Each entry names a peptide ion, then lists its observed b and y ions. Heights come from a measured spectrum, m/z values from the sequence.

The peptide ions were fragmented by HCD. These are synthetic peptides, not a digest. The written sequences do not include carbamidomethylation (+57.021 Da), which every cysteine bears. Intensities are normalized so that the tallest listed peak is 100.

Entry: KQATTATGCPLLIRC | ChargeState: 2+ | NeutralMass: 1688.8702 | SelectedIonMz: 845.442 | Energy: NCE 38
m/e | Relative intensity | annotation
179.0485 | 100.0 | y1
257.1608 | 22.1 | b2
328.1979 | 21.8 | b3
335.1496 | 28.4 | y2
448.2337 | 21.9 | y3
561.3177 | 20.9 | y4
771.4545 | 65.1 | y6
931.4852 | 24.3 | y7
988.5067 | 72.9 | y8
1089.5543 | 89.4 | y9
1160.5914 | 73.5 | y10
1261.6392 | 80.0 | y11
1362.6868 | 58.8 | y12
1433.7239 | 96.4 | y13
1561.7825 | 19.2 | y14

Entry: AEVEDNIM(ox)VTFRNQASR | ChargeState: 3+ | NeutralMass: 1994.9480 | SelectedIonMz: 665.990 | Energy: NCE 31
m/e | Relative intensity | annotation
175.1190 | 7.0 | y1
201.0870 | 100.0 | b2
300.1554 | 13.4 | b3
333.1881 | 1.2 | y3
366.1990 | 1.4 | y6++
429.1980 | 2.4 | b4
439.7332 | 6.7 | y7++
461.2467 | 1.1 | y4
490.2570 | 10.7 | y8++
539.7913 | 9.8 | y9++
613.3090 | 30.7 | y10++
669.8510 | 11.0 | y11++
726.8724 | 32.0 | y12++
784.3859 | 67.5 | y13++
848.9072 | 99.2 | y14++
898.4414 | 70.0 | y15++
1118.5034 | 1.3 | b10

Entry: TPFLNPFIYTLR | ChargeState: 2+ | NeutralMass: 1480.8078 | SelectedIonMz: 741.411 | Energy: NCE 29
m/e | Relative intensity | annotation
175.1190 | 21.7 | y1
199.1077 | 21.8 | b2
288.2030 | 7.9 | y2
346.1761 | 40.4 | b3
389.2507 | 3.2 | y3
455.2633 | 4.8 | y7++
459.2602 | 21.6 | b4
512.2847 | 8.1 | y8++
552.3140 | 13.5 | y4
573.3031 | 30.1 | b5
642.3610 | 3.3 | y10++
665.3981 | 4.9 | y5
690.8873 | 21.5 | y11++
812.4665 | 9.2 | y6
909.5193 | 100.0 | y7
1023.5622 | 52.7 | y8
1136.6462 | 18.8 | y9
1283.7147 | 11.5 | y10

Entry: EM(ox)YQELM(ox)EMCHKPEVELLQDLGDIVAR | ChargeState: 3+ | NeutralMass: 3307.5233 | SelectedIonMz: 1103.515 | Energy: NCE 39
m/e | Relative intensity | annotation
175.1190 | 73.9 | y1
246.1561 | 12.4 | y2
277.0853 | 54.0 | b2
345.2245 | 14.0 | y3
440.1486 | 10.2 | b3
458.3085 | 90.9 | y4
573.3355 | 9.7 | y5
630.3569 | 19.6 | y6
743.4410 | 100.0 | y7
810.3339 | 6.2 | b6
858.4680 | 26.2 | y8
986.5266 | 21.8 | y9
1099.6106 | 26.5 | y10
1212.6947 | 19.7 | y11
1341.7373 | 19.8 | y12
1440.8057 | 9.6 | y13
1666.9010 | 47.6 | y15

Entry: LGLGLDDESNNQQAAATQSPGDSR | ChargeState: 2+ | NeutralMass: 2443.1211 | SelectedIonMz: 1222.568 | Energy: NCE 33
m/e | Relative intensity | annotation
171.1128 | 5.6 | b2
175.1190 | 8.1 | y1
262.1510 | 100.0 | y2
284.1969 | 2.8 | b3
341.2183 | 11.6 | b4
377.1779 | 4.1 | y3
434.1994 | 5.0 | y4
454.3024 | 1.1 | b5
531.2521 | 77.4 | y5
569.3293 | 4.4 | b6
618.2842 | 53.7 | y6
684.3563 | 3.3 | b7
746.3428 | 17.8 | y7
813.3989 | 2.7 | b8
847.3904 | 48.1 | y8
900.4309 | 5.1 | b9
918.4276 | 45.9 | y9
989.4647 | 41.5 | y10
1014.4738 | 3.6 | b10
1060.5018 | 37.8 | y11
1128.5167 | 3.5 | b11
1188.5603 | 19.7 | y12
1256.5753 | 3.9 | b12
1316.6189 | 10.1 | y13
1430.6619 | 8.2 | y14
1526.7081 | 0.8 | b15
1544.7048 | 5.9 | y15
1631.7368 | 8.4 | y16
1760.7794 | 2.6 | y17
1875.8064 | 2.1 | y18
1990.8333 | 1.0 | y19

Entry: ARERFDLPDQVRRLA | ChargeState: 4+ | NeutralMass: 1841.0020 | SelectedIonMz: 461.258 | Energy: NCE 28
m/e | Relative intensity | annotation
203.1390 | 1.8 | y2
257.1483 | 6.7 | b4++
307.7085 | 2.5 | y5++
318.8542 | 5.8 | y8+++
359.2401 | 2.4 | y3
371.7378 | 100.0 | y6++
388.1959 | 67.3 | b6++
429.2512 | 3.7 | y7++
444.7379 | 22.6 | b7++
477.7776 | 38.5 | y8++
495.9477 | 3.2 | y12+++
534.3196 | 48.5 | y9++
538.9619 | 13.2 | y13+++
547.2974 | 3.0 | b13+++
550.7778 | 89.6 | b9++
591.8331 | 7.2 | y10++
614.8071 | 8.1 | b10++
665.3673 | 6.6 | y11++

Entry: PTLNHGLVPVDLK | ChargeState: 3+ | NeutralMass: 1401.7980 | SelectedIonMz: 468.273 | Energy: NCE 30
m/e | Relative intensity | annotation
147.1128 | 31.8 | y1
199.1077 | 8.3 | b2
260.1969 | 38.2 | y2
282.1505 | 27.4 | b5++
286.1761 | 20.3 | y5++
310.6612 | 65.6 | b6++
367.2032 | 35.5 | b7++
375.2238 | 21.4 | y3
416.7374 | 13.0 | b8++
426.2347 | 10.6 | b4
465.2638 | 5.8 | b9++
474.2922 | 7.4 | y4
489.2926 | 14.3 | y9++
514.7980 | 5.1 | b10++
546.3140 | 6.5 | y10++
563.2936 | 5.6 | b5
571.3450 | 100.0 | y5
602.8561 | 7.8 | y11++
620.3151 | 21.9 | b6
653.3799 | 23.3 | y12++
670.4134 | 16.1 | y6
733.3992 | 26.6 | b7
783.4974 | 4.2 | y7
832.4676 | 28.1 | b8
840.5189 | 13.8 | y8
977.5778 | 1.6 | y9
1143.6157 | 2.9 | b11

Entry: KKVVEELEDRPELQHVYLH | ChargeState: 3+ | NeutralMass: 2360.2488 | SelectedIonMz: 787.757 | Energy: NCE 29
m/e | Relative intensity | annotation
129.1022 | 40.5 | b2++
156.0768 | 100.0 | y1
228.1707 | 1.8 | b4++
257.1972 | 12.7 | b2
269.1608 | 20.5 | y2
356.2656 | 13.2 | b3
432.2242 | 18.1 | y3
455.3340 | 4.8 | b4
531.2925 | 4.6 | y4
568.2984 | 1.5 | y9++
584.3766 | 2.0 | b5
613.8406 | 1.4 | b10++
646.3489 | 8.2 | y10++
668.3515 | 3.3 | y5
703.8624 | 5.7 | y11++
768.3837 | 5.3 | y12++
824.9257 | 5.2 | y13++
847.4596 | 9.2 | b14++
889.4470 | 6.8 | y14++
915.9891 | 11.8 | b15++
953.9683 | 12.8 | y15++
965.5233 | 13.0 | b16++
1003.5025 | 21.6 | y16++
1047.0549 | 16.1 | b17++
1053.0367 | 30.2 | y17++
1103.5969 | 16.7 | b18++
1117.0842 | 11.3 | y18++
1135.5895 | 2.2 | y9

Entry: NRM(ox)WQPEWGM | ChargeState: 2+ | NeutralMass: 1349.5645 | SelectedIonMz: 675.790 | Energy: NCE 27
m/e | Relative intensity | annotation
150.0583 | 7.2 | y1
207.0798 | 10.0 | y2
366.6660 | 5.9 | b5++
393.1591 | 29.0 | y3
479.7136 | 5.1 | b7++
572.7533 | 18.4 | b8++
601.2640 | 21.6 | b9++
604.2661 | 5.3 | b4
619.2545 | 43.1 | y5
732.3246 | 100.0 | b5
958.4200 | 54.8 | b7
1144.4993 | 12.5 | b8

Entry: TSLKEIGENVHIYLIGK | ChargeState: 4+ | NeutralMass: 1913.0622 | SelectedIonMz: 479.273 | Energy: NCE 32
m/e | Relative intensity | annotation
147.1128 | 26.1 | y1
189.0870 | 31.4 | b2
204.1343 | 100.0 | y2
215.6366 | 0.5 | b4++
280.1579 | 2.9 | b5++
302.1711 | 1.4 | b3
317.2183 | 35.3 | y3
353.7285 | 0.7 | y6++
365.2107 | 0.7 | b7++
403.5472 | 0.7 | b11+++
422.2580 | 29.0 | y7++
430.3024 | 14.7 | y4
441.2419 | 1.8 | b12+++
471.7922 | 7.0 | y8++
486.7535 | 2.0 | b9++
528.8137 | 17.5 | y9++
533.2910 | 5.7 | b14+++
536.2877 | 1.1 | b10++
538.3068 | 31.4 | y14+++
559.3086 | 24.4 | b5
576.0015 | 10.9 | y15+++
593.3657 | 35.6 | y5
604.8171 | 10.5 | b11++
605.0121 | 26.6 | y16+++
621.8457 | 61.5 | y11++
661.3591 | 4.5 | b12++
672.3926 | 2.0 | b6
678.3877 | 25.6 | y12++
706.4498 | 24.8 | y6
729.4141 | 3.1 | b7
742.9090 | 24.2 | y13++
799.4329 | 1.6 | b14++
806.9565 | 11.7 | y14++
843.5087 | 25.5 | y7
858.4567 | 1.4 | b8
884.4856 | 0.6 | b16++
942.5771 | 3.4 | y8
972.4996 | 1.8 | b9
1056.6200 | 3.9 | y9
1071.5681 | 1.8 | b10
1185.6626 | 1.0 | y10
1242.6841 | 4.3 | y11
1355.7682 | 0.8 | y12

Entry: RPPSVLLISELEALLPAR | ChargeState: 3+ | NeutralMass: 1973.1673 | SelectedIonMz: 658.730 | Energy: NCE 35
m/e | Relative intensity | annotation
175.1190 | 42.3 | y1
285.1921 | 3.9 | y5++
325.7029 | 11.2 | b6++
343.2088 | 99.0 | y3
382.2449 | 27.2 | b7++
438.7869 | 32.5 | b8++
456.2929 | 89.6 | y4
482.3029 | 10.0 | b9++
537.3143 | 12.0 | b5
546.8242 | 14.2 | b10++
569.3770 | 76.7 | y5
603.3663 | 19.1 | b11++
640.4141 | 100.0 | y6
650.3984 | 50.0 | b6
667.8876 | 17.3 | b12++
703.4061 | 9.2 | b13++
763.4825 | 74.9 | b7
769.4567 | 97.3 | y7
876.5665 | 43.1 | b8
882.5407 | 31.2 | y8
963.5986 | 17.0 | b9
1011.5833 | 10.9 | y9
1092.6411 | 69.5 | b10
1098.6154 | 25.1 | y10
1205.7252 | 6.5 | b11

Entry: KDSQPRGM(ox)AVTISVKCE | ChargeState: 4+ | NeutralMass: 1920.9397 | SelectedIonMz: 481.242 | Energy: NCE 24
m/e | Relative intensity | annotation
148.0604 | 87.7 | y1
306.1483 | 6.6 | b8+++
308.0911 | 10.8 | y2
311.6469 | 14.9 | y5++
362.8502 | 4.4 | b10+++
368.1889 | 10.8 | y6++
396.5328 | 47.6 | b11+++
434.2274 | 7.0 | b12+++
436.1860 | 25.0 | y3
458.7189 | 14.6 | b8++
459.2198 | 10.6 | b4
463.2381 | 14.5 | b13+++
468.2469 | 4.6 | y8++
494.2375 | 82.3 | b9++
535.2545 | 23.5 | y4
543.7717 | 62.4 | b10++
592.3028 | 17.0 | b16+++
594.2955 | 100.0 | b11++
598.6222 | 6.4 | y16+++
622.2865 | 96.8 | y5
650.8375 | 13.8 | b12++
694.3536 | 6.1 | b13++
735.3705 | 24.0 | y6
836.4182 | 26.2 | y7